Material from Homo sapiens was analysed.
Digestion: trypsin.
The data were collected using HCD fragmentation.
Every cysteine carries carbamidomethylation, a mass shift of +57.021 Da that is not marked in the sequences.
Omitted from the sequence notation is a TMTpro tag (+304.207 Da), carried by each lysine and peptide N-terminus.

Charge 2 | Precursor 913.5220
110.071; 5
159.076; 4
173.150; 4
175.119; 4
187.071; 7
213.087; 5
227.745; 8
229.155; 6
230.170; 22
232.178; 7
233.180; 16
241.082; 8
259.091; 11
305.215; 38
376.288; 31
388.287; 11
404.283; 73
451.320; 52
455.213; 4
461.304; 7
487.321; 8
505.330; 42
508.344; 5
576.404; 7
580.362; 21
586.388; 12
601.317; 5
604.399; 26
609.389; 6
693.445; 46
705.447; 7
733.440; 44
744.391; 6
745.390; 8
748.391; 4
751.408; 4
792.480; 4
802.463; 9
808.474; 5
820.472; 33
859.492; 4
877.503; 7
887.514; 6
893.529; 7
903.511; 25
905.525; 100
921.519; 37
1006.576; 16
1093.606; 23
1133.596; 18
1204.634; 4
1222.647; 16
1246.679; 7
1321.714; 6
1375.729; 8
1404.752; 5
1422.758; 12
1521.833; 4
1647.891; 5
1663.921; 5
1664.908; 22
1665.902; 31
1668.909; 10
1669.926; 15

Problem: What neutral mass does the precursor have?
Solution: Neutral mass = 2 × (m/z − 1.00728) = 1825.029 Da.

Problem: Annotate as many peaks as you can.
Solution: y1 +K at 451.320; y2 +E at 580.362; y3 +L at 693.445; y4 +D at 808.474; y5 +P at 905.525; y6 +T at 1006.576; y7 +S at 1093.606; y8 +E at 1222.647; y9 +V at 1321.714; y10 +T at 1422.758; b1 +V at 404.283; b2 +T at 505.330; b3 +V at 604.399; b4 +E at 733.440; b5 +S at 820.472; b6 +T at 921.519; b8 +PD at 1133.596; b9 +L at 1246.679; b10 +E at 1375.729; y5-H2O at 887.514; y8-H2O at 1204.634; y10-H2O at 1404.752; b2-H2O at 487.321; b3-H2O at 586.388; b5-H2O at 802.463; b6-H2O at 903.511; a1 at 376.288; a3 at 576.404; a4 at 705.447; a5 at 792.480; a6 at 893.529; internal-PD at 213.087; internal-PDLE at 455.213; whole tag at 305.215

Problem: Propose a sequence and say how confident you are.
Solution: VTVESTPDLEK
P(correct): 99%

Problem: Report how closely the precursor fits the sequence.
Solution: The expected m/z is 913.5238, making the error -1.9 ppm.